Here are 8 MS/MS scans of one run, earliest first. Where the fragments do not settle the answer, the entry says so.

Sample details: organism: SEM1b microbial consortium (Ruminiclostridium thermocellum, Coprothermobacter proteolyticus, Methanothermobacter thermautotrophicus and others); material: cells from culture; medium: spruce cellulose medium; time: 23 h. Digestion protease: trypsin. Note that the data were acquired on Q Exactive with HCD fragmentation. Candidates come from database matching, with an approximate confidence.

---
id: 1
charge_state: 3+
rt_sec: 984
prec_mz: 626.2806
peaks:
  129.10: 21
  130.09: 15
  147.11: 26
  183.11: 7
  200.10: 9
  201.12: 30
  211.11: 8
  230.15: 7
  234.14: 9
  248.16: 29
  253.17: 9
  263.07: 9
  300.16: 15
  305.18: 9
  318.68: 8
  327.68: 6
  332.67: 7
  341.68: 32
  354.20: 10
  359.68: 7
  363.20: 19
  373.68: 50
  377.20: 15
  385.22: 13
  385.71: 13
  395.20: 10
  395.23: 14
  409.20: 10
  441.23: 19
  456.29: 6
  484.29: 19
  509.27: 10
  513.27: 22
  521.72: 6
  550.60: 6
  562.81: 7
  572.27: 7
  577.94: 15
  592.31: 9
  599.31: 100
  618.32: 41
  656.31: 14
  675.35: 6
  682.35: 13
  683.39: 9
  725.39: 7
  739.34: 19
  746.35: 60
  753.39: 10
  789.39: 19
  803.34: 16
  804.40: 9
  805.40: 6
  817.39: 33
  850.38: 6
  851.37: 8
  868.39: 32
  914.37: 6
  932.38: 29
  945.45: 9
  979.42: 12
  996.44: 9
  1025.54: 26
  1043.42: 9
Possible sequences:
1) IRDVDM(+15.99)AQEMM(+31.99)NFTK (prob. 0.55)
2) IRDVDM(+15.99)AQEM(+31.99)MNFTK (prob. 0.35)
Annotation under the best match:
129.10,y1-H2O
130.09,y1-NH3
147.11,y1
200.10,int(AQ)
230.15,y2-H2O
248.16,y2
253.17,b2-NH3
263.07,int(DM(+15.99))
300.16,b5++
373.68,b6++
385.22,b3
395.23,y3
409.20,b7++
456.29,a4
484.29,b4
509.27,y4
521.72,y8-H2O++
599.31,b5
682.35,b6-CH4SO
746.35,b6
753.39,b7-CH4SO
789.39,a7
803.34,y6
817.39,b7
914.37,y7-H2O
932.38,y7
945.45,b8
1043.42,y8-NH3

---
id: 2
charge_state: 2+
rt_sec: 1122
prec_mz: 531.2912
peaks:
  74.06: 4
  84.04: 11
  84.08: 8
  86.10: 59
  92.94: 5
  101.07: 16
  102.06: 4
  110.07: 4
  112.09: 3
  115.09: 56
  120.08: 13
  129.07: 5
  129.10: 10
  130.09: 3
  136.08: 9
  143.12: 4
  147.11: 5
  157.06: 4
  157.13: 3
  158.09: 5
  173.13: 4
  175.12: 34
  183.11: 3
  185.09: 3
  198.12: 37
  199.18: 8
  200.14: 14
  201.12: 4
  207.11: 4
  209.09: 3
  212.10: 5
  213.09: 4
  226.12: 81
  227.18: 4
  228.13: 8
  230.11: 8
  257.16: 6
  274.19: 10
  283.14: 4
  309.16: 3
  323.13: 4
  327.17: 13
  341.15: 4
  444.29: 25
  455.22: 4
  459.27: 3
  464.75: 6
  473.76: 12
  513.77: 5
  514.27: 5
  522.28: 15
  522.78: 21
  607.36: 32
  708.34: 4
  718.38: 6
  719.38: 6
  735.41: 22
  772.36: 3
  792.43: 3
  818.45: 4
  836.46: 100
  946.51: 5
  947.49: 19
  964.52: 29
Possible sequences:
1) PQTQYGIVR (prob. 0.99)
Calculated mass: 1060.5665 Da
Protein match: Protein translocase subunit SecD (secD, A3DDV9)
Taxon: Acetivibrio thermocellus
Annotation:
74.06,immonium T
84.04,immonium Q-NH3
86.10,immonium L/I
101.07,immonium Q
112.09,immonium R-NH3
136.08,immonium Y
158.09,y1-NH3
175.12,y1
198.12,a2
209.09,b2-NH3
212.10,int(QT-H2O)
226.12,b2
230.11,int(QT)
257.16,y2-NH3
274.19,y2
309.16,b3-H2O
327.17,b3
444.29,y4
455.22,b4
473.76,y8-H2O++
522.28,parent-H2O++
522.78,parent-NH3++
607.36,y5
735.41,y6
818.45,y7-H2O
836.46,y7
946.51,y8-H2O
947.49,y8-NH3
964.52,y8

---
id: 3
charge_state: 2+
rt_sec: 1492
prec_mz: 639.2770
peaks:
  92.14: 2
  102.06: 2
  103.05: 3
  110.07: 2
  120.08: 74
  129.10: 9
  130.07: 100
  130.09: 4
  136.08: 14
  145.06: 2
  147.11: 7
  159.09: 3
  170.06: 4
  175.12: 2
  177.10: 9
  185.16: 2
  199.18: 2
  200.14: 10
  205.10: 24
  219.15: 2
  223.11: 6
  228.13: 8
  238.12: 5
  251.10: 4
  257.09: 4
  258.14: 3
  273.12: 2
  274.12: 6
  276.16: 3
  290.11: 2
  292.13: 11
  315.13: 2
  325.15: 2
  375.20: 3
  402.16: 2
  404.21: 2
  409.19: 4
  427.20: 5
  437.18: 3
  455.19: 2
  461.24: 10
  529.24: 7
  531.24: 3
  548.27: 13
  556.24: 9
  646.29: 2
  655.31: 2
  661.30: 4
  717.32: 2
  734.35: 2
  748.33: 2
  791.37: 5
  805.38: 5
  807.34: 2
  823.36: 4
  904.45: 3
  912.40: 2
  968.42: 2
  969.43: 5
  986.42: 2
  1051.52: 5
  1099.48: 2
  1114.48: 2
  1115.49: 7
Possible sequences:
1) FGSYGW(+31.99)SGGAEK (prob. 0.60)
Annotation:
102.06,immonium E
120.08,immonium F
129.10,y1-H2O
130.09,y1-NH3
136.08,immonium Y
145.06,int(GS)
147.11,y1
159.09,immonium W
177.10,a2
205.10,b2
223.11,int(SY-CO)
251.10,int(SY)
258.14,y2-H2O
273.12,int(SGGA)
274.12,b3-H2O
276.16,y2
292.13,b3
315.13,int(GGAE)
404.21,y4
427.20,a4
437.18,b4-H2O
455.19,b4
461.24,y5
531.24,y6-NH3
548.27,y6
748.33,y7-H2O
823.36,y8
968.42,y9-H2O
986.42,y9

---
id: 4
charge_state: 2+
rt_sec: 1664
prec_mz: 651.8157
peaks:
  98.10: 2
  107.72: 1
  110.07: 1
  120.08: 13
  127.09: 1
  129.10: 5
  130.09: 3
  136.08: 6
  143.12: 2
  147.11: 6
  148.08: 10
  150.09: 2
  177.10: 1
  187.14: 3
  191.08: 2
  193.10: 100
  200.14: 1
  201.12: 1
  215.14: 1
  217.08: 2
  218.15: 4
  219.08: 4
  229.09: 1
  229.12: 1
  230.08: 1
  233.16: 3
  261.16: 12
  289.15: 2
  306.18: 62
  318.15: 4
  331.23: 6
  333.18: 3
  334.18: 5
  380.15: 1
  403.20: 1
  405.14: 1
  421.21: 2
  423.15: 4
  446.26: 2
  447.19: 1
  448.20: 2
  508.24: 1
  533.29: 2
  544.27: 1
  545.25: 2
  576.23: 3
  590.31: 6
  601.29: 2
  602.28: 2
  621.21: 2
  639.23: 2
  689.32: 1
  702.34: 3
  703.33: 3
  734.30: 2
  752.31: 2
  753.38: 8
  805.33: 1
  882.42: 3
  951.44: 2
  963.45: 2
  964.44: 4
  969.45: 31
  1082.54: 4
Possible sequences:
1) (+57.02)-YISEYGSDLAK (prob. 0.85)
Calculated mass: 1301.6139 Da
Annotation:
129.10,y1-H2O
130.09,y1-NH3
136.08,immonium Y
147.11,y1
193.10,a1
200.14,y2-H2O
201.12,y2-NH3
217.08,int(SE)
218.15,y2
229.12,int(DL)
306.18,a2
331.23,y3
334.18,b2
380.15,int(SEY)
403.20,b3-H2O
421.21,b3
423.15,int(YGSD)
446.26,y4
533.29,y5
590.31,y6
753.38,y7
882.42,y8
951.44,y9-H2O
969.45,y9
1082.54,y10

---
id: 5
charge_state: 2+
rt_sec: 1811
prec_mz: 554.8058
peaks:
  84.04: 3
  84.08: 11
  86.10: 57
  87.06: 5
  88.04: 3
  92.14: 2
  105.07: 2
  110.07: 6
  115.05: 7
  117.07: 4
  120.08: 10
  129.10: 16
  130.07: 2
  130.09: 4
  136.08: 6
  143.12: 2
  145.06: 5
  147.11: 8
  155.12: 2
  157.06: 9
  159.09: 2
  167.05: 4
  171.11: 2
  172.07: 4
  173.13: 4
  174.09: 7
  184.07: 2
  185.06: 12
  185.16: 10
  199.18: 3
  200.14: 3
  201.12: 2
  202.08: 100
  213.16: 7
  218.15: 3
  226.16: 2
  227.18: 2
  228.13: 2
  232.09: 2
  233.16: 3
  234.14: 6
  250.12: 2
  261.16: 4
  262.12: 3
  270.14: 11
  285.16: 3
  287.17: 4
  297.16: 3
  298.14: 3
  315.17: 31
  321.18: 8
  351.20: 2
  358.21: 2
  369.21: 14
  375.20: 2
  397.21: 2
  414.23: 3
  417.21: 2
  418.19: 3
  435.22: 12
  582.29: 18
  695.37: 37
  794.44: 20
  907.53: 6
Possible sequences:
1) SNLVIFNSSK (prob. 0.99)
Calculated mass: 1107.5924 Da
Protein match: Extracellular solute-binding protein family 1 (Cthe_1020, A3DE73)
Taxon: Acetivibrio thermocellus
Annotation:
84.08,immonium K-NH3
86.10,immonium L/I
87.06,immonium N
120.08,immonium F
129.10,y1-H2O
130.09,y1-NH3
147.11,y1
174.09,a2
184.07,b2-H2O
185.06,b2-NH3
185.16,int(LV-CO)
200.14,int(NL-CO)
202.08,b2
213.16,int(LV)
228.13,int(NL)
233.16,int(IF-CO)
234.14,y2
261.16,int(IF)
262.12,int(FN)
287.17,a3
297.16,b3-H2O
298.14,b3-NH3
315.17,b3
321.18,y3
375.20,int(IFN)
397.21,b4-NH3
414.23,b4
417.21,y4-H2O
418.19,y4-NH3
435.22,y4
582.29,y5
695.37,y6
794.44,y7
907.53,y8

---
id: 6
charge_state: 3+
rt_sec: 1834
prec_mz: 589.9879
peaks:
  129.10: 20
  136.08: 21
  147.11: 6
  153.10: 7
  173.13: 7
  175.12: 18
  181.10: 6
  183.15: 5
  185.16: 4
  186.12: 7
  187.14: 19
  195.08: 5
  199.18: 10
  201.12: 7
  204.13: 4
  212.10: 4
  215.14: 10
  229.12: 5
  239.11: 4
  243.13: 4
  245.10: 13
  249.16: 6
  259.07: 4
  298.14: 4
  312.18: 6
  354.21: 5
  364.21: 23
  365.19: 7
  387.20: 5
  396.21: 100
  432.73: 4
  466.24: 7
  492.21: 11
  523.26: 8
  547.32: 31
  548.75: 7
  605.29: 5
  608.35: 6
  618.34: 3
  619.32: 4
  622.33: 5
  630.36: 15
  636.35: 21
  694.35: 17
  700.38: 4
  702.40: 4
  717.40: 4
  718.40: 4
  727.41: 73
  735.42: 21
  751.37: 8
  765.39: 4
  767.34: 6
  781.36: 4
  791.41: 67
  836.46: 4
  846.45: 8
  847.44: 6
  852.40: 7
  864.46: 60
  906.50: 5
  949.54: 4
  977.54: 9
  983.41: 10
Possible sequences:
1) INHTGLVEIPM(+15.99)GTTLR (prob. 0.75)
Annotation:
175.12,y1
186.12,y3-H2O++
187.14,int(TL-CO)
201.12,int(VE-CO)
215.14,int(TL)
229.12,int(VE)
239.11,int(HT)
243.13,int(EI)
245.10,int(PM(+15.99))
364.21,y7-CH4SO++
365.19,b3
387.20,y7-H2O++
396.21,y7++
432.73,b8++
466.24,b4
523.26,b5
547.32,y5
608.35,a6
618.34,b6-H2O
619.32,b6-NH3
630.36,y6-CH4SO
636.35,b6
694.35,y6
717.40,b7-H2O
727.41,y7-CH4SO
735.42,b7
791.41,y7
836.46,a8
846.45,b8-H2O
847.44,b8-NH3
864.46,b8
949.54,a9
977.54,b9

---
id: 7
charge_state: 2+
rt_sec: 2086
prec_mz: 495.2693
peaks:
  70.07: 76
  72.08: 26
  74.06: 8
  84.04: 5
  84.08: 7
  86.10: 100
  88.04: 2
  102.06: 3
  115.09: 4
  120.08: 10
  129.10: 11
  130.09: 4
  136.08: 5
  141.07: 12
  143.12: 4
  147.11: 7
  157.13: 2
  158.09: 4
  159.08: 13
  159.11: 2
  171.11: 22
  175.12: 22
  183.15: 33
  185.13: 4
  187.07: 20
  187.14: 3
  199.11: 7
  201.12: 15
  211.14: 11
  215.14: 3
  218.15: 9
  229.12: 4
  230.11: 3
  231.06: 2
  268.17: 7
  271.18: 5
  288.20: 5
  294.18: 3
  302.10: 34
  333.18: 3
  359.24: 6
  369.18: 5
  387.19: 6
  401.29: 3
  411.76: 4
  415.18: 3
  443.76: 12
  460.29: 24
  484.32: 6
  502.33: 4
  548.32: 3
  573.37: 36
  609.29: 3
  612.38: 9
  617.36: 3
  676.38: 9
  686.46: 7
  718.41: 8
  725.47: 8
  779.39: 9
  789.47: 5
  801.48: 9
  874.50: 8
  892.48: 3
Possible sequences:
1) PLGLFEDAK (prob. 0.90)
Calculated mass: 988.5229 Da
Protein match: Phosphoglycerate kinase (pgk, B5Y8I0)
Taxon: Coprothermobacter proteolyticus
Annotation:
70.07,immonium P
84.04,immonium E-H2O
84.08,immonium K-NH3
86.10,immonium L/I
88.04,immonium D
102.06,immonium E
120.08,immonium F
129.10,y1-H2O
130.09,y1-NH3
143.12,int(LG-CO)
147.11,y1
159.08,int(DA-CO)
171.11,int(LG)
183.15,a2
187.07,int(DA)
201.12,y2-NH3
211.14,b2
218.15,y2
268.17,b3
333.18,y3
609.29,y5
779.39,y7
892.48,y8

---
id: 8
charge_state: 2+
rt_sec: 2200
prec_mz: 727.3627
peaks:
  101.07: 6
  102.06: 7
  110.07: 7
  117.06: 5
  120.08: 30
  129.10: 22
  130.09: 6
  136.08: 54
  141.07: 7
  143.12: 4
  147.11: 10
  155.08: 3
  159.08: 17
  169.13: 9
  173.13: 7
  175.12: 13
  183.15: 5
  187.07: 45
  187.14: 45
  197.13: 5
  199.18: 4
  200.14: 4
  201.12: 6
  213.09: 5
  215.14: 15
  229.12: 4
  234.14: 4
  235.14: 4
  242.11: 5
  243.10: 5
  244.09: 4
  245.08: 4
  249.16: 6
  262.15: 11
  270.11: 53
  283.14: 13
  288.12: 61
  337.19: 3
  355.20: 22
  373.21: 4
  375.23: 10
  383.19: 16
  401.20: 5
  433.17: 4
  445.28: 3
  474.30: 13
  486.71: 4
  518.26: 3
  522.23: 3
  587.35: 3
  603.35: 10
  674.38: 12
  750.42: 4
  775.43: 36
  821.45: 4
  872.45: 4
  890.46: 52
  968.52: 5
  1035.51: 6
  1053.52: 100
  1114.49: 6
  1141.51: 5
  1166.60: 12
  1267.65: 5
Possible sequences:
1) GETIYDTAQ(+0.98)VLSR (prob. 0.99)
Calculated mass: 1452.7096 Da
Protein match: Ornithine carbamoyltransferase (Cthe_1869, A3DGL1)
Taxon: Acetivibrio thermocellus
Annotation:
102.06,immonium E
136.08,immonium Y
159.08,a2
173.13,int(LS-CO)
175.12,y1
187.07,b2
187.14,int(TI-CO)
197.13,int(TI-H2O)
201.12,int(LS)
215.14,int(TI)
229.12,int(Q(+0.98)V)
262.15,y2
270.11,b3-H2O
288.12,b3
373.21,a4
375.23,y3
383.19,b4-H2O
401.20,b4
474.30,y4
518.26,y9-H2O++
603.35,y5
674.38,y6
775.43,y7
872.45,y8-H2O
890.46,y8
1035.51,y9-H2O
1053.52,y9
1166.60,y10
1267.65,y11